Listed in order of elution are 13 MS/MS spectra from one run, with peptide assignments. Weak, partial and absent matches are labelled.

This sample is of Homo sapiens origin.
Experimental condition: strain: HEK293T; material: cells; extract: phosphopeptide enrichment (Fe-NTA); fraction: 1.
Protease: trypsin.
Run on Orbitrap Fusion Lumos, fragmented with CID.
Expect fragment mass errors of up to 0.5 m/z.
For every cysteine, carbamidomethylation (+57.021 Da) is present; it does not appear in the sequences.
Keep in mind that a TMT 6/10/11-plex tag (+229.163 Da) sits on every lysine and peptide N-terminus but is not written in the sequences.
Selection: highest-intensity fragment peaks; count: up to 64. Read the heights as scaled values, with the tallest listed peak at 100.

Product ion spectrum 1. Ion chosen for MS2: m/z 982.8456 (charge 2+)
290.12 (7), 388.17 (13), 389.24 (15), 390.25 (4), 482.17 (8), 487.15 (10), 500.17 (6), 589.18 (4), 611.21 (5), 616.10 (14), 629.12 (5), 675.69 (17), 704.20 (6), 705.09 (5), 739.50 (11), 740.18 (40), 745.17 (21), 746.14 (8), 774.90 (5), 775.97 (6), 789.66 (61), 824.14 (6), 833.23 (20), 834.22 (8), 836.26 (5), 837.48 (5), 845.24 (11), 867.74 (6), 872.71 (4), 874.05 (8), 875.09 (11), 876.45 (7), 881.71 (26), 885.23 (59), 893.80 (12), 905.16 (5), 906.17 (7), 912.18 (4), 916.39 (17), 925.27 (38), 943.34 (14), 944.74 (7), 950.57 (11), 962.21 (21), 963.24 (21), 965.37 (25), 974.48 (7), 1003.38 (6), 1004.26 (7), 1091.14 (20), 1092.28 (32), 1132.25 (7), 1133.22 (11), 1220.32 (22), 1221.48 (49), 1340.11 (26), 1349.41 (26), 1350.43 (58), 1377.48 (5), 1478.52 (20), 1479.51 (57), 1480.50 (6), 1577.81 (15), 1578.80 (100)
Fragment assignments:
y3	388.17
y4	487.15
y5	616.10
y6	745.17
y7	874.05
y8	1003.38
y9	1132.25
b3	589.18
b4	704.20
b5	833.23
b6	962.21
b7	1091.14
b8	1220.32
b9	1349.41
b10	1478.52
y3-H3PO4	290.12
y4-H3PO4	389.24
y8-H3PO4	905.16
y4-H3PO4 iso1	390.25
y6 iso1	746.14
b5 iso1	834.22
Best match: DDEDEEEEEEVS(ph)DS
Probability: 0.70
Lower-ranked matches: DDEDEEEEEEVSDS(ph) 0.25

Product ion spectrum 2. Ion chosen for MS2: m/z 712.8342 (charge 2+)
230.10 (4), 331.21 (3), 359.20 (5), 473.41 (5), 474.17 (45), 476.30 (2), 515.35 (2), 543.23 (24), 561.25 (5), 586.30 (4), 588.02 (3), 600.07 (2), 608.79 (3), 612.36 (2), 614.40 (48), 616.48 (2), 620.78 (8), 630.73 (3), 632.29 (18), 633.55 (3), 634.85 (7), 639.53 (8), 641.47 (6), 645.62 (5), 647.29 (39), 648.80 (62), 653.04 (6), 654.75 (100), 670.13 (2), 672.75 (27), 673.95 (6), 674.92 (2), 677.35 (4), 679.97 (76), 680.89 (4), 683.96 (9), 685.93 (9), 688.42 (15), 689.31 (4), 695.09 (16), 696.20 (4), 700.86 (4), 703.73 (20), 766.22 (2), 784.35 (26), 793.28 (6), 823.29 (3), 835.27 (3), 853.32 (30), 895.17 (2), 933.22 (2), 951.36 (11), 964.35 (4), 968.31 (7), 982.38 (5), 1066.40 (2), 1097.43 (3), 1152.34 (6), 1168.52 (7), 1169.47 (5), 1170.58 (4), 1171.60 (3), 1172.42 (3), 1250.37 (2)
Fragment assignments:
y7	793.28
y9	951.36
y9(2+)	476.30
y10	1066.40
b1	359.20
b2	474.17
b3	561.25
b4	632.29
b10	1250.37
y7-H3PO4	695.09
y8-H3PO4	766.22
y9-H3PO4	853.32
y10-H3PO4	968.31
b3-H2O	543.23
b4-H2O	614.40
b8-H3PO4	982.38
b10-H3PO4	1152.34
a1	331.21
parent-H2O(2+)	703.73
Best match: EDSAPPSS(ph)VAR
Probability: 0.65
Lower-ranked matches: EDSAPPS(ph)SVAR 0.30

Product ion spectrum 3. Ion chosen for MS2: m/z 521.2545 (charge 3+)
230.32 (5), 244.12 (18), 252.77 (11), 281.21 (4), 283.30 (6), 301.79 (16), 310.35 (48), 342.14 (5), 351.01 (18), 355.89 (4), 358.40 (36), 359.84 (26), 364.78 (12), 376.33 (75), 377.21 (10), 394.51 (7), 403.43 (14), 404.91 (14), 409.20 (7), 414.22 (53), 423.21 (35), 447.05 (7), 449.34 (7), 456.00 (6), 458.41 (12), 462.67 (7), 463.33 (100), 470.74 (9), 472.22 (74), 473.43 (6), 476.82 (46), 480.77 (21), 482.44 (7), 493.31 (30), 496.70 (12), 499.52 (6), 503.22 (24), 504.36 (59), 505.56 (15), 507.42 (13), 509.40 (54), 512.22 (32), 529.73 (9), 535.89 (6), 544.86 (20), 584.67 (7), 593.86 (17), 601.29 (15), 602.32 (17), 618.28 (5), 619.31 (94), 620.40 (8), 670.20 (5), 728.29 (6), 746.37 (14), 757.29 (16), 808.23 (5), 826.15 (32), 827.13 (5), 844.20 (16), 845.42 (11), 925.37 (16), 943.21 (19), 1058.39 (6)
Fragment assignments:
y1	376.33
y2	504.36
y2(2+)	252.77
y3	619.31
y3(2+)	310.35
y4(2+)	359.84
y5(2+)	403.43
y6(2+)	447.05
b4	670.20
b5	757.29
b6	844.20
b7	943.21
b7(2+)	472.22
b8	1058.39
b8(2+)	529.73
b9(2+)	593.86
y1-H2O	358.40
y3-H2O	601.29
y3-NH3	602.32
b6-H3PO4	746.37
b7-H2O	925.37
b7-H2O(2+)	463.33
b8-H3PO4(2+)	480.77
b9-H3PO4(2+)	544.86
y1 iso1	377.21
y2 iso1	505.56
y3 iso1	620.40
Best match: SGS(ph)ESSVDQK
Probability: 0.65
Lower-ranked matches: S(ph)GSESSVDQK 0.30

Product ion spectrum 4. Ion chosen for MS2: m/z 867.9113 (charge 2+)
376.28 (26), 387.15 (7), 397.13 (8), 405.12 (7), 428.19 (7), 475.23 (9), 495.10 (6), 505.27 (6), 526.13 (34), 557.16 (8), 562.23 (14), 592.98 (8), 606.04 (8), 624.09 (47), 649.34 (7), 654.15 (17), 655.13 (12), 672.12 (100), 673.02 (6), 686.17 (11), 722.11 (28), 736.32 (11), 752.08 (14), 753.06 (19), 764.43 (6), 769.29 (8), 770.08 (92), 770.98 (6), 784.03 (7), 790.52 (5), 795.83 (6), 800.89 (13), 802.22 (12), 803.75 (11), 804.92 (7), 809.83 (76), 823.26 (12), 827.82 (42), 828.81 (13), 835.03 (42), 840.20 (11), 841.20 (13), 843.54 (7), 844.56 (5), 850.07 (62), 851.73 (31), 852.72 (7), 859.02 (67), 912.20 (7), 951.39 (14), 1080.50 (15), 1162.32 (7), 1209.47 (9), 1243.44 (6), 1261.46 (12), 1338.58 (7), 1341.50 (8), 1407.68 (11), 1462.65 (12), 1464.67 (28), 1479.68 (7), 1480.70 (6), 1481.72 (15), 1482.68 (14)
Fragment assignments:
y1	376.28
y2	475.23
y3	562.23
y4	649.34
y5	736.32
y6	823.26
y7	951.39
y8	1080.50
y9	1209.47
y10	1338.58
b1	397.13
b2	526.13
b5	912.20
b2-H3PO4	428.19
b3-H3PO4	557.16
b4-H3PO4	686.17
b9-H3PO4	1162.32
b9-NH3	1243.44
b10-H3PO4	1261.46
b10-H2O	1341.50
parent-H2O(2+)	859.02
Best match: S(ph)EEEQSSSSVK
Probability: 0.99

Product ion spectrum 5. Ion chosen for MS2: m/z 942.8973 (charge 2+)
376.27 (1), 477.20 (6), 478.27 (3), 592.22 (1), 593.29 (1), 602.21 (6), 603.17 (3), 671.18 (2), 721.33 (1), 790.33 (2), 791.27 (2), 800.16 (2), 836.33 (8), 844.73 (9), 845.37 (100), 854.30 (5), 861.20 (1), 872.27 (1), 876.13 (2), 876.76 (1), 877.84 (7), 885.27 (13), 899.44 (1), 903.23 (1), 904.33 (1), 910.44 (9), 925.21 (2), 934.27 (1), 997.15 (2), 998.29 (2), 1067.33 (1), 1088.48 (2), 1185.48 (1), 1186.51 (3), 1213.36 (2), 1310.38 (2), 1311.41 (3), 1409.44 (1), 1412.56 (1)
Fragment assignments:
y2	477.20
y4	721.33
b3	602.21
b6	997.15
y5-H3PO4	790.33
y8-H3PO4	1185.48
b4-H3PO4	671.18
b6-H3PO4	899.44
b9-H3PO4	1310.38
b3 iso1	603.17
Best match: EQDS(ph)EVS(ph)EDTK
Probability: 0.90

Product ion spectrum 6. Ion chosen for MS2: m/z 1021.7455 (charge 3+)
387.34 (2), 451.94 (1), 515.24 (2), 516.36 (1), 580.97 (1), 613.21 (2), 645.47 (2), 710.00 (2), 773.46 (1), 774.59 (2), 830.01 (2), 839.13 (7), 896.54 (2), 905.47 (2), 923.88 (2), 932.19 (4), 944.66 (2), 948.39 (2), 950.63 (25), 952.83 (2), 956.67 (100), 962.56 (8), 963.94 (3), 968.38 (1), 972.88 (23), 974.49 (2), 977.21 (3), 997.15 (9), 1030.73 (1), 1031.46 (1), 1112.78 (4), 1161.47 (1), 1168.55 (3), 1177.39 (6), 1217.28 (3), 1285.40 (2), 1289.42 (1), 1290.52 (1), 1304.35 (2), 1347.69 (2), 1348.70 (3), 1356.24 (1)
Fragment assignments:
y5(2+)	387.34
y13(2+)	896.54
y14(2+)	932.19
y12-H2O(2+)	830.01
y17-H3PO4(2+)	1112.78
y18-H3PO4(2+)	1177.39
y20-H3PO4(2+)	1285.40
b3-H3PO4	515.24
b18-H3PO4(2+)	1304.35
Best match: S(ph)TDEYS(ph)EADEEEEEEEGKPSR
Probability: 0.65
Lower-ranked matches: ST(ph)DEYS(ph)EADEEEEEEEGKPSR 0.25

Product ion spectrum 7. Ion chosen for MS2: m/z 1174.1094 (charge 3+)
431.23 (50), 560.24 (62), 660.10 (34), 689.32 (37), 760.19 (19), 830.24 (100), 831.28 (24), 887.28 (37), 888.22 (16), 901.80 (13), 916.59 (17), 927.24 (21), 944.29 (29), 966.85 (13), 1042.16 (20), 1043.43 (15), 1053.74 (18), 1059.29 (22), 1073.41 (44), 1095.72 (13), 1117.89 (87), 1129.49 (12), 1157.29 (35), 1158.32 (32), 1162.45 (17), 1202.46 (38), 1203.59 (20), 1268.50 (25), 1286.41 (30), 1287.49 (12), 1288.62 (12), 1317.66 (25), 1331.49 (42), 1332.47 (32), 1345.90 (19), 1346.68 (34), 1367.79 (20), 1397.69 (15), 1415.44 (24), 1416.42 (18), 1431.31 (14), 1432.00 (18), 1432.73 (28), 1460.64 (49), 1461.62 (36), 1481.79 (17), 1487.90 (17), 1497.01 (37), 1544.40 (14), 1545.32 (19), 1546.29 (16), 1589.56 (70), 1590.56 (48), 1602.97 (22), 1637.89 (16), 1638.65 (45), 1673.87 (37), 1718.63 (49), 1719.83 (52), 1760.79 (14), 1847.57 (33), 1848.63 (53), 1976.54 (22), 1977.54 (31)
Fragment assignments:
y5	431.23
y6	560.24
y7	689.32
y8	760.19
y9	927.24
y10	1042.16
y11	1157.29
y12	1286.41
y13	1415.44
y14	1544.40
y16(2+)	901.80
y19(2+)	1095.72
y23(2+)	1317.66
y24(2+)	1345.90
y26(2+)	1431.31
b4	660.10
b6	830.24
b7	887.28
b9	1073.41
b10	1202.46
b11	1331.49
b12	1460.64
b13	1589.56
b14	1718.63
b15	1847.57
b16	1976.54
b17(2+)	1053.74
b18(2+)	1117.89
b25(2+)	1545.32
b27(2+)	1602.97
b28(2+)	1637.89
b29(2+)	1673.87
y11-H3PO4	1059.29
b23-H3PO4(2+)	1367.79
b24-H3PO4(2+)	1432.00
b25-H3PO4(2+)	1497.01
b8 or y10-H3PO4	944.29
y23-H3PO4(2+) or y12-H2O	1268.50
b6 iso1	831.28
b7 iso1	888.22
y11 iso1	1158.32
b10 iso1	1203.59
y12 iso1	1287.49
b11 iso1	1332.47
b12 iso1	1461.62
b13 iso1	1590.56
b14 iso1	1719.83
b16 iso1	1977.54
Best match: GDEEGLGGEEEEEEEEEEEDDS(ph)AEEGGAAR
Probability: 0.99

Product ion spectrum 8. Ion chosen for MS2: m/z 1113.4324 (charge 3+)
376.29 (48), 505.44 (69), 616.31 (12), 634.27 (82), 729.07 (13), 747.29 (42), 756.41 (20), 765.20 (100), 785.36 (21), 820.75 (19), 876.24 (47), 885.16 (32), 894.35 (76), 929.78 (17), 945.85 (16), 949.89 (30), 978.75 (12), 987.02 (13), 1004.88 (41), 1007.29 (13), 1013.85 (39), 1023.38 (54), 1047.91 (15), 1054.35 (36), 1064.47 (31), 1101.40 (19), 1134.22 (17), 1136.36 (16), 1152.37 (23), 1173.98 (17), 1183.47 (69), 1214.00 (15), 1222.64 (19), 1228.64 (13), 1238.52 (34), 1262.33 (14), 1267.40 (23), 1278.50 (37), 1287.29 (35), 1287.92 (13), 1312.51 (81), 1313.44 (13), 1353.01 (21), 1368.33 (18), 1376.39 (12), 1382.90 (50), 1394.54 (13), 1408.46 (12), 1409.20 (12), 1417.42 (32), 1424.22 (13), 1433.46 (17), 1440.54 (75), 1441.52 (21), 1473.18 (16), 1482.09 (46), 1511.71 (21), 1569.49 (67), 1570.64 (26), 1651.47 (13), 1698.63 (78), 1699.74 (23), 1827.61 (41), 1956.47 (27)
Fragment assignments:
y1	376.29
y2	505.44
y3	634.27
y4	765.20
y5	894.35
y6	1023.38
y7	1152.37
y8	1267.40
y10	1511.71
y10(2+)	756.41
y11(2+)	820.75
y12(2+)	885.16
y13(2+)	949.89
y14(2+)	1013.85
y18(2+)	1228.64
y20(2+)	1376.39
b7	1054.35
b8	1183.47
b9	1312.51
b10	1440.54
b11	1569.49
b12	1698.63
b13	1827.61
b14	1956.47
b14(2+)	978.75
b19(2+)	1287.29
b20(2+)	1353.01
b21(2+)	1417.42
b22(2+)	1482.09
y3-H2O	616.31
b14-H3PO4(2+)	929.78
b18-H3PO4(2+)	1173.98
b18-H2O(2+)	1214.00
b19-H3PO4(2+)	1238.52
b19-H2O(2+)	1278.50
b21-H2O(2+)	1408.46
b22-H2O(2+)	1473.18
b5-H3PO4 or b11(2+)	785.36
b21-H3PO4(2+) or y20-NH3(2+)	1368.33
y21(2+) or b22-H3PO4(2+)	1433.46
b9 iso1	1313.44
b10 iso1	1441.52
b11 iso1	1570.64
b12 iso1	1699.74
Best match: QDNDT(ph)GNEEQEEEEDDEEEMEEK
Probability: 0.99

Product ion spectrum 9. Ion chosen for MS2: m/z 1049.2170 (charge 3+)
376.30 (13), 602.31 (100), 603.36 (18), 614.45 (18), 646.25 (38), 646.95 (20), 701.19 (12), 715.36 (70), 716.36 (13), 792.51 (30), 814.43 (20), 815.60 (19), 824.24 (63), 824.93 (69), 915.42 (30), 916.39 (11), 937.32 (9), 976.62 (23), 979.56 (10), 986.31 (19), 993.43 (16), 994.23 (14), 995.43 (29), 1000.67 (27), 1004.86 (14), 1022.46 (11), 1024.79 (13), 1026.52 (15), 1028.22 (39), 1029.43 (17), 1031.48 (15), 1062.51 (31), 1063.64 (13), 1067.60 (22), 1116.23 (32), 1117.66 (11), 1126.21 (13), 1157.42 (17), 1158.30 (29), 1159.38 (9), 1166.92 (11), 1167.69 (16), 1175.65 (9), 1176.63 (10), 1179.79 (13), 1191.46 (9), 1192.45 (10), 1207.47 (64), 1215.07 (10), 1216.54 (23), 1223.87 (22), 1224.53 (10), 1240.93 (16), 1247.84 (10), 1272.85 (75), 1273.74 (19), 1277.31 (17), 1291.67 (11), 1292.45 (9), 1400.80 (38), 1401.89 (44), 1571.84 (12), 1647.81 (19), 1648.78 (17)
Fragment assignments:
y1	376.30
y3	602.31
y4	715.36
y5	814.43
y6	915.42
y7	1062.51
y8	1175.65
y10	1400.80
y10(2+)	701.19
b6	1176.63
b7	1291.67
b7(2+)	646.25
b13(2+)	986.31
b15(2+)	1116.23
b17(2+)	1216.54
b18(2+)	1272.85
b11-H3PO4	1647.81
b11-H3PO4(2+)	824.24
b14-H3PO4(2+)	993.43
b16-H3PO4(2+)	1117.66
b16(2+) or b17-H3PO4(2+)	1166.92
b17-H2O(2+) or b17-NH3(2+)	1207.47
b18-H3PO4(2+) or y19(2+)	1223.87
y3 iso1	603.36
y4 iso1	716.36
y6 iso1	916.39
y7 iso1	1063.64
b11-H3PO4 iso1	1648.78
Best match: KIEEAM(ox)DGSET(ph)PQLFTVLPEK
Probability: 0.80
Lower-ranked matches: KIEEAM(ox)DGS(ph)ETPQLFTVLPEK 0.15

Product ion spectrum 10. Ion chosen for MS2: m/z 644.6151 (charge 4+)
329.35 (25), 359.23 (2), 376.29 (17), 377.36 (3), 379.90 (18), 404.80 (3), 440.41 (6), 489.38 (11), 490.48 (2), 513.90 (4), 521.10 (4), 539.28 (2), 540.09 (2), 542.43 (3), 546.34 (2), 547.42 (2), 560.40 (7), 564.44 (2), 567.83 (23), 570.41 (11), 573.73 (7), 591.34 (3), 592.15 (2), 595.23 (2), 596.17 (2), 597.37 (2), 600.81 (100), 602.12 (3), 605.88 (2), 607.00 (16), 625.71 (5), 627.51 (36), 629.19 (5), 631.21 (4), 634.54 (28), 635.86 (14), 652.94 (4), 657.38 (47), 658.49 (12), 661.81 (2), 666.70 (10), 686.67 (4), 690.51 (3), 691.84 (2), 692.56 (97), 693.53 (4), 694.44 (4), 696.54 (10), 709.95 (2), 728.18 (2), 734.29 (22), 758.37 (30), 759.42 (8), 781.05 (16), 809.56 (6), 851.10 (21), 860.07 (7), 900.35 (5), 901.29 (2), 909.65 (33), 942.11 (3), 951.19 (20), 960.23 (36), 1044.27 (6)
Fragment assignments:
y1	376.29
y2	489.38
y3	560.40
y4	657.38
y4(2+)	329.35
y5	758.37
y5(2+)	379.90
b5(2+)	404.80
b7(2+)	513.90
b8(2+)	570.41
b9(2+)	627.51
b12(2+)	781.05
b13(2+)	809.56
b14(2+)	860.07
b15(2+)	909.65
b16(2+)	960.23
b18(2+)	1044.27
b14-H2O(2+)	851.10
b16-H2O(2+)	951.19
y1 iso1	377.36
y2 iso1	490.48
y4 iso1	658.49
y5 iso1	759.42
Best match: RSS(ph)PAAFINPPIGTVTPALK
Probability: 0.80
Lower-ranked matches: RS(ph)SPAAFINPPIGTVTPALK 0.15

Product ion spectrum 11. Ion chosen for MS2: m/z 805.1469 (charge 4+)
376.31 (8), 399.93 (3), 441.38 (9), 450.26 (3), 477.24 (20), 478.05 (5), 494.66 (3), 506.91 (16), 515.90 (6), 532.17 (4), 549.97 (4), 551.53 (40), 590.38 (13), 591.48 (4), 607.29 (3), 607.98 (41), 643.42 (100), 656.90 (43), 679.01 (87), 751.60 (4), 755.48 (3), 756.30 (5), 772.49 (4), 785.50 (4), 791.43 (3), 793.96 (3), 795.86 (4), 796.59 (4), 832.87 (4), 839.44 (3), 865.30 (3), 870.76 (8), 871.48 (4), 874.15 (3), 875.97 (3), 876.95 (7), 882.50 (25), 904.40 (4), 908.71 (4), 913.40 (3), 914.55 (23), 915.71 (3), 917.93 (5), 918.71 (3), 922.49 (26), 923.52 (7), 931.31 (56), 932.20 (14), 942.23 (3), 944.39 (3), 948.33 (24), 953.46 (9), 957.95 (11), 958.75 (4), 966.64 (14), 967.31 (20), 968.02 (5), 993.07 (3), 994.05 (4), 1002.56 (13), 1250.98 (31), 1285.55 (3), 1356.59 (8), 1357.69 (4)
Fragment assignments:
y1	376.31
y2	477.24
y3	590.38
y9(2+)	656.90
y12(2+)	839.44
y14(2+)	931.31
y15(2+)	967.31
b11(2+)	551.53
b13	1285.55
b13(2+)	643.42
b14	1356.59
b14(2+)	679.01
y14-H2O(2+)	922.49
y15-H3PO4(2+)	917.93
y15-H2O(2+)	957.95
b19-H3PO4(2+)	904.40
y9-H3PO4(2+) or b12(2+)	607.98
y16(2+) or a10	1002.56
y2 iso1	478.05
y3 iso1	591.48
b14 iso1	1357.69
Best match: AAAAAAAATMALAAPSS(ph)PTPES(ph)PTMLTK
Probability: 0.60
Lower-ranked matches: AAAAAAAATMALAAPSSPT(ph)PES(ph)PTMLTK 0.10; AAAAAAAATMALAAPSS(ph)PTPESPT(ph)MLTK 0.05

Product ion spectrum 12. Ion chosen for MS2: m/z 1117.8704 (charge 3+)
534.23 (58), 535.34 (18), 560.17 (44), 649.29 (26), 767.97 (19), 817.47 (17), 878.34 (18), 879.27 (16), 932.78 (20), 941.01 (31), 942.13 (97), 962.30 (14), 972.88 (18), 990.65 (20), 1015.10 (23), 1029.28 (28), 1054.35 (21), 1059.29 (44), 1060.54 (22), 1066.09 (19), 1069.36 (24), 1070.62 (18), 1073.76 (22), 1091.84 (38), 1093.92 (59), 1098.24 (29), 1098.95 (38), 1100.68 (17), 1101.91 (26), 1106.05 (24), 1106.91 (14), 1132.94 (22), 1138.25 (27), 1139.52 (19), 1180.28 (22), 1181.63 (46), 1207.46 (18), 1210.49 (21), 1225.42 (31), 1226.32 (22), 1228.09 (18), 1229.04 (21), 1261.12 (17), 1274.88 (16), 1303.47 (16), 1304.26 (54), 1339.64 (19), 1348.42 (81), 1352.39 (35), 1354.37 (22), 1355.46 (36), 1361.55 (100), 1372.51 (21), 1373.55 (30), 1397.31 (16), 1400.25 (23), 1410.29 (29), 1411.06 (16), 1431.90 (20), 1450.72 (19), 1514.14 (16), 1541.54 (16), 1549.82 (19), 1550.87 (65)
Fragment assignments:
y3	534.23
y4	649.29
y12(2+)	942.13
y13(2+)	990.65
b3	560.17
b6	878.34
b9	1225.42
b10	1372.51
b19(2+)	1352.39
y7-H3PO4	962.30
y10-H3PO4(2+)	767.97
y14-H3PO4(2+)	1015.10
b9-H2O	1207.46
y3 iso1	535.34
b9 iso1	1226.32
Best match: SQDFGNLFSFPSYSQKS(ph)EDDSAK
Probability: 0.70
Lower-ranked matches: SQDFGNLFSFPSYS(ph)QKSEDDSAK 0.10; SQDFGNLFSFPSYSQKSEDDS(ph)AK 0.05

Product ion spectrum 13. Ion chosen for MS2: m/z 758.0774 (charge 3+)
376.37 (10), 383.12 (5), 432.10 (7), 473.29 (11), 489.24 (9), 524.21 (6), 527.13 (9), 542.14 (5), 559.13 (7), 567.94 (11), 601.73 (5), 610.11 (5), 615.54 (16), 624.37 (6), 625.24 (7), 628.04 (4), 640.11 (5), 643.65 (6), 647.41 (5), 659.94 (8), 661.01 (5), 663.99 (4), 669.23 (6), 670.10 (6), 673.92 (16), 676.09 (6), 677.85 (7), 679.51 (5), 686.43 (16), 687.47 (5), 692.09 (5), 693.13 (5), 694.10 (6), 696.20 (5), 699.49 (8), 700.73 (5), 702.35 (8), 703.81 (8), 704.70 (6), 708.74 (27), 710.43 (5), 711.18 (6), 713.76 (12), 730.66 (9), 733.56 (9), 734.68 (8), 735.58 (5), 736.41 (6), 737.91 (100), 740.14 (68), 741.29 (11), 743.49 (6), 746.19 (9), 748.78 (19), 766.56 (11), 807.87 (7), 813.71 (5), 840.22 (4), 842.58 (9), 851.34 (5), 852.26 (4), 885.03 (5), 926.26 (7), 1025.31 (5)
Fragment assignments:
y1	376.37
y2	473.29
y6	926.26
b6(2+)	489.24
b8(2+)	567.94
b10(2+)	673.92
b11(2+)	702.35
b12(2+)	766.56
b9-H2O(2+)	615.54
Best match: YGLIYHASLVGQTS(ph)PK
Probability: 0.90
Lower-ranked matches: YGLIYHASLVGQT(ph)SPK 0.05